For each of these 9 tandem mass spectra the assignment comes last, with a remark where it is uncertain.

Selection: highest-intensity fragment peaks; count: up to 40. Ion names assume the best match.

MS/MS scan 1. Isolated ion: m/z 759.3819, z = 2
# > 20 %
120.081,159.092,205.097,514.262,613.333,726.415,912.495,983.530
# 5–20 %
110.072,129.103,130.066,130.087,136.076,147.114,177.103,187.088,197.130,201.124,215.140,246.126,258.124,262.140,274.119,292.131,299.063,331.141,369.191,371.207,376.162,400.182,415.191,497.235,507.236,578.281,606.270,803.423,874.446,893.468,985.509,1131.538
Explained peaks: 120.081 [imm. F]; 129.103 [y1-H2O]; 130.087 [y1-NH3]; 147.114 [y1]; 159.092 [imm. W]; 177.103 [a2]; 187.088 [b2-H2O]; 205.097 [b2]; 258.124 [internal WA]; 274.119 [b3-H2O]; 292.131 [b3]; 331.141 [b4-H2O]; 371.207 [internal AWL]; 415.191 [y4]; 497.235 [y5-NH3]; 514.262 [y5]; 606.270 [b6]; 613.333 [y6]; 726.415 [y7]; 912.495 [y8]; 983.530 [y9]
Top candidate: FGSGWAWLVVN[Ammonia-loss]NGK
Confidence: 35%
Other candidates: FGSGWAWLVVNN[Ammonia-loss]GK - 35%; other - 30%
Positional isomers that this scan does not fully resolve.

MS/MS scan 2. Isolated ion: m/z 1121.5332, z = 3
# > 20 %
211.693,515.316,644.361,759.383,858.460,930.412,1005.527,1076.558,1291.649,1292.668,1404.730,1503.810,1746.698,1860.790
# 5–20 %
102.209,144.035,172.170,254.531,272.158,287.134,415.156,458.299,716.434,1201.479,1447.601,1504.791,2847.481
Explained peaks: 272.158 [b3]; 287.134 [internal SQA]; 415.156 [internal DANN]; 458.299 [y4]; 515.316 [y5]; 644.361 [y6]; 759.383 [y7]; 858.460 [y8]; 930.412 [b17²⁺]; 1005.527 [y9]; 1076.558 [y10]; 1291.649 [y12]; 1404.730 [y13]; 1447.601 [b13]; 1503.810 [y14]; 1746.698 [b16]
Top candidate: SAIANAEHN[Deamidated]YEMDANNLVISQAFVDEGPTLK
Confidence: 35%
Other candidates: SAIAN[Deamidated]AEHNYEMDANNLVISQAFVDEGPTLK - 35%; SAIANAEHNYEMDANN[Deamidated]LVISQAFVDEGPTLK - 5%; SAIANAEHNYEMDAN[Deamidated]NLVISQAFVDEGPTLK - 5%; other - 20%
Positional isomers that this scan does not fully resolve.

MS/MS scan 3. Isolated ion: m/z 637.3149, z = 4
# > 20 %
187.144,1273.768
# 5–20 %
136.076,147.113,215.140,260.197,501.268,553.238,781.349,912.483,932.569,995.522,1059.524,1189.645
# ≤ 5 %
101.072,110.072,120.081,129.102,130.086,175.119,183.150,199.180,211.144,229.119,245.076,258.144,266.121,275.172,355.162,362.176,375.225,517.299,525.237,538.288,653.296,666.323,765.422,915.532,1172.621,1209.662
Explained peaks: 101.072 [a2]; 110.072 [imm. H]; 129.102 [y1-H2O]; 130.086 [y1-NH3]; 136.076 [imm. Y]; 147.113 [y1]; 258.144 [y2-NH3]; 275.172 [y2]; 355.162 [internal PEQ]; 501.268 [y4]; 538.288 [y9-NH3²⁺]; 553.238 [b6]; 666.323 [b7]; 781.349 [b8]; 1172.621 [y10-NH3]; 1189.645 [y10]
Top candidate: GAHSAEIDPSTQYPIIDLLPEQK, carrying an aluminium ion in place of three protons (+23.958 Da) at an undetermined site
Confidence: 40%
Other candidates: other - 60%

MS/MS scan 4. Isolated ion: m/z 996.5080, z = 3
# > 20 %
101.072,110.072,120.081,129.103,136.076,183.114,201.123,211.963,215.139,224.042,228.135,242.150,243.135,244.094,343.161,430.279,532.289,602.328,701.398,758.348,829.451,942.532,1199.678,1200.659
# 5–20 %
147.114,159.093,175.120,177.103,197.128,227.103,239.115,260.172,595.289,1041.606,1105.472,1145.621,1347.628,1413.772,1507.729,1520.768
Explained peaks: none
Top candidate: unknown

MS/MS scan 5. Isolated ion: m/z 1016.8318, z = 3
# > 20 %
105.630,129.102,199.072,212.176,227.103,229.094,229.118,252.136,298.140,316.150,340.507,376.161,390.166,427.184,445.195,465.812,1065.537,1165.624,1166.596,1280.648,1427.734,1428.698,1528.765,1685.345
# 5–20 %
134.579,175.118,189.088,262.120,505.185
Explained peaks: 175.118 [y1]; 189.088 [a2]; 199.072 [b2-H2O]; 227.103 [internal PE]; 229.094 [internal NN]; 229.118 [internal VE]; 262.120 [internal NF]; 298.140 [b3-H2O]; 316.150 [b3]; 376.161 [internal NNF]; 390.166 [internal PEY]; 427.184 [b4-H2O]; 445.195 [b4]; 1065.537 [y18²⁺]; 1165.624 [y10]; 1280.648 [y11]; 1427.734 [y12]; 1428.698 [b25-H2O²⁺]; 1528.765 [y13]
Top candidate: ESVEVNNFVPEYLTFDAE[Methyl]KLEGTFTR
Confidence: 15%
Other candidates: ESVEVNNFVPEYLTFDAEKLE[Methyl]GTFTR - 15%; other - 70%
Positional isomers that this scan does not fully resolve.

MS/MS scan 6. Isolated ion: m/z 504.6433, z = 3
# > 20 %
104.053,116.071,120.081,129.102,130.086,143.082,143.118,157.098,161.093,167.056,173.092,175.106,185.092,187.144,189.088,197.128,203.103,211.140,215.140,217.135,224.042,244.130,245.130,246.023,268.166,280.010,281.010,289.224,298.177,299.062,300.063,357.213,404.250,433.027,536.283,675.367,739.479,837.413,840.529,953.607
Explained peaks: 129.102 [y1-H2O]; 130.086 [y1-NH3]; 175.106 [a2]; 185.092 [b2-H2O]; 203.103 [b2]; 244.130 [internal TAA]; 289.224 [y2]; 298.177 [b3-H2O]; 357.213 [internal LTAA]; 739.479 [y6]; 840.529 [y7]; 953.607 [y8]
Top candidate: TTLTAAITTVLHK[Methyl]K
Confidence: 40%
Other candidates: other - 60%

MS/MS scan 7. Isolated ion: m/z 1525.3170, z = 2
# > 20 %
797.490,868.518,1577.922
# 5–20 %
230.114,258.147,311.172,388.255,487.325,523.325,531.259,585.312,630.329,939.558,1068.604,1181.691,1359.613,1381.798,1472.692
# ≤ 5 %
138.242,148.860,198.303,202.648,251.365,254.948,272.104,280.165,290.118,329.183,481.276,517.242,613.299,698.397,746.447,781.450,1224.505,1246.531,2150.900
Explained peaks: 230.114 [internal TQ]; 258.147 [y2-NH3]; 272.104 [internal GMT-H2O]; 290.118 [internal GMT]; 311.172 [internal PNV]; 329.183 [internal TQV]; 388.255 [y3]; 487.325 [y4]; 523.325 [internal PNVVL]; 531.259 [b5]; 613.299 [b6-NH3]; 630.329 [b6]; 797.490 [y7]; 868.518 [y8]; 939.558 [y9]; 1068.604 [y10]; 1181.691 [y11]; 1246.531 [b12]; 1359.613 [b13]; 1381.798 [y13]; 1472.692 [b14]; 1577.922 [y15]
Top candidate: IGMTQVFAEN[Ammonia-loss]GDLIPVTVIEAAPNVVLQK
Confidence: 35%
Other candidates: other - 65%

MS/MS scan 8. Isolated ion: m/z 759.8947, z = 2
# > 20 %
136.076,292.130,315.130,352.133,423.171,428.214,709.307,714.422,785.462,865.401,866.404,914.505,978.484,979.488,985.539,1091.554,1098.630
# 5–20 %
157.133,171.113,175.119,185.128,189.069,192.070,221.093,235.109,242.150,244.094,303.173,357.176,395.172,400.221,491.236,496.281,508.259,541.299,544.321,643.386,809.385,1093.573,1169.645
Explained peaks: 171.113 [b2]; 175.119 [y1]; 242.150 [b3]; 244.094 [internal GAN[+0.9840]]; 315.130 [internal GAN[+0.9840]A]; 357.176 [b4]; 400.221 [a5]; 428.214 [b5]; 491.236 [y4]; 541.299 [b6]; 709.307 [y6]; 865.401 [y8]; 978.484 [y9]
Top candidate: LGAN[+0.9840]AILGVSMAC[+71.0371]AR
Confidence: 90%
Other candidates: nothing close

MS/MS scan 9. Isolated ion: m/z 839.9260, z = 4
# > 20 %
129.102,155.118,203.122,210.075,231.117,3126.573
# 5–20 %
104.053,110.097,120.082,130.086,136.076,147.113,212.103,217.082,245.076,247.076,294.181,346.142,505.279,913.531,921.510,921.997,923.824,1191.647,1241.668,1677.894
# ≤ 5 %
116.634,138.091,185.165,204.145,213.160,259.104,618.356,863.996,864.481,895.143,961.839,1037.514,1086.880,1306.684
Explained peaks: 104.053 [imm. M]; 120.082 [imm. F]; 129.102 [y1-H2O]; 130.086 [y1-NH3]; 136.076 [imm. Y]; 147.113 [y1]; 203.122 [a2]; 212.103 [internal PN]; 217.082 [internal DE-CO]; 231.117 [b2]; 245.076 [internal DE]; 247.076 [internal MD]; 294.181 [y2]; 346.142 [b3]; 505.279 [y4]; 618.356 [y5]; 863.996 [y16²⁺]; 921.510 [y17²⁺]; 1241.668 [y22²⁺]; 3126.573 [y28]
Top candidate: VMDENSAQTYTFKN[Deamidated]AIIATGSRPIELPNFK
Confidence: 85%
Other candidates: other - 15%

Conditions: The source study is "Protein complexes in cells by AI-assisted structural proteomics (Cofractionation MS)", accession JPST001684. The material is from Bacillus subtilis subsp. subtilis str. 168. Protease used: trypsin. Tandem mass spectra were obtained on Q Exactive.